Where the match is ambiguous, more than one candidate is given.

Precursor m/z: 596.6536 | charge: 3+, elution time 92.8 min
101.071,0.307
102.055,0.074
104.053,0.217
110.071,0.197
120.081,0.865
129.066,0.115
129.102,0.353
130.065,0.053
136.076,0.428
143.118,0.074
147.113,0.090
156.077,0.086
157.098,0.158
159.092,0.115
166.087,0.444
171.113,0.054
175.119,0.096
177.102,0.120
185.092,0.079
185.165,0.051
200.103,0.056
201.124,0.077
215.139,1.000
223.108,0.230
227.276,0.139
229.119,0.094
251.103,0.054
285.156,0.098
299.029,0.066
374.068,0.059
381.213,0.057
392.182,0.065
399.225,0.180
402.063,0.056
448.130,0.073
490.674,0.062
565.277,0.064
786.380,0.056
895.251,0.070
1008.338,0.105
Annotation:
m/z 215.139: y2
m/z 399.225: y4
m/z 157.098: b2
m/z 285.156: b3
m/z 786.380: b8
m/z 381.213: y4-H2O
m/z 129.102: a2
m/z 392.182: int(IDY)
m/z 101.071: imm(Q)
m/z 104.053: imm(M)
m/z 136.076: imm(Y)
Peptide matches:
* GVQAMLDAVIDYLPSPV	leaning, 65%
* other	doubtful, 35%
Observed mass: 1786.939 Da

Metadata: The peptides come from proteins digested with trypsin. The peptide ions were fragmented by HCD.